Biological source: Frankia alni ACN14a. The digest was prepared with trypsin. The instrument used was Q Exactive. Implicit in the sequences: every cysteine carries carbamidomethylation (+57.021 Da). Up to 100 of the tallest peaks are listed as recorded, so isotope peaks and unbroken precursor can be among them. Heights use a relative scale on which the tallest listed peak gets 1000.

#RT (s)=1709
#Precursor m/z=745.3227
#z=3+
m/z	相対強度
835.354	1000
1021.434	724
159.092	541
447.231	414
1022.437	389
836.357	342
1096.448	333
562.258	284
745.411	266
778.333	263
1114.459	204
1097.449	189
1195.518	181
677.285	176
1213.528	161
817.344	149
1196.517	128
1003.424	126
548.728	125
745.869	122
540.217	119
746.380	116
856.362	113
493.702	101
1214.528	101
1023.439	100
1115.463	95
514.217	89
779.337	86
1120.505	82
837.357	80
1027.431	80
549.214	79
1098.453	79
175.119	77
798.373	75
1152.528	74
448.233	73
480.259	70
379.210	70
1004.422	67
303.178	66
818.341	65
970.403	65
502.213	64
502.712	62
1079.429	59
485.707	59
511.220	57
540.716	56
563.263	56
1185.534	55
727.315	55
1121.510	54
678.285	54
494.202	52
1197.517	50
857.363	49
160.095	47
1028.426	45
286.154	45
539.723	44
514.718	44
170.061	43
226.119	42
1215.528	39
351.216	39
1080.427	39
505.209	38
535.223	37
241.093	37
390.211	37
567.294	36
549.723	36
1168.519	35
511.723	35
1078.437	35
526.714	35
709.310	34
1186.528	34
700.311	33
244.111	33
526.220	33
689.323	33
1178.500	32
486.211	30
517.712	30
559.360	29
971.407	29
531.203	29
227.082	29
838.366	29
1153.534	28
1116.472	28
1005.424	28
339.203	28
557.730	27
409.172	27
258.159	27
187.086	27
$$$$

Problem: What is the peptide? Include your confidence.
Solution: AGLHTSCENGSVWGTDDGSGAR
Reliability: confident

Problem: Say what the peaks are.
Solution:
- 835.354: y9
- 1021.434: y10
- 159.092: Imm-W
- 447.231: y5
- 1022.437: y10 M+1
- 836.357: y9 M+1
- 1096.448: b11-H2O
- 562.258: y6
- 778.333: y8
- 1114.459: b11
- 1097.449: b11-H2O M+1
- 1195.518: b12-H2O
- 677.285: y7
- 1213.528: b12
- 817.344: y9-H2O
- 1196.517: b12-H2O M+1
- 1003.424: y10-H2O
- 548.728: b11-H2O++
- 856.362: b8
- 1214.528: b12 M+1
- 1023.439: y10 M+2
- 1115.463: b11 M+1
- 514.217: b10++
- 779.337: y8 M+1
- 1120.505: y11
- 837.357: y9 M+2
- 1027.431: b10
- 549.214: b11-NH3++
- 1098.453: b11-H2O M+2
- 175.119: y1
- 448.233: y5 M+1
- 480.259: b5
- 379.210: b4
- 1004.422: y10-H2O M+1
- 303.178: y3
- 818.341: y9-H2O M+1
- 970.403: b9
- 502.213: y10-H2O++
- 502.712: y10-H2O++ M+1
- 485.707: b9++
- 511.220: y10++
- 563.263: y6 M+1
- 1185.534: a12
- 727.315: b7
- 1121.510: y11 M+1
- 678.285: y7 M+1
- 1197.517: b12-H2O M+2
- 857.363: b8 M+1
- 160.095: Imm-W M+1
- 1028.426: b10 M+1
- 286.154: y3-NH3
- 514.718: b10++ M+1
- 1215.528: b12 M+2
- 351.216: a4
- 505.209: b10-H2O++
- 390.211: y4
- 567.294: b6
- 511.723: y10++ M+1
- 709.310: b7-H2O
- 1186.528: a12 M+1
- 700.311: b13++
- 244.111: int WG
- 486.211: b9++ M+1
- 971.407: b9 M+1
- 838.366: y9 M+3
- 1116.472: b11 M+2
- 1005.424: y10-H2O M+2
- 557.730: b11++
- 409.172: y9-H2O++

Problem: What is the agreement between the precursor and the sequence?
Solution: The mass error is +0.4 ppm, as the calculated m/z is 745.3224.

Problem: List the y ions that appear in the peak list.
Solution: y1, y3, y4, y5, y6, y7, y8, y9, y10 and y11.

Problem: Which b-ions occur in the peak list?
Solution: b4, b5, b6, b7, b8, b9, b10, b11, b12 and b13.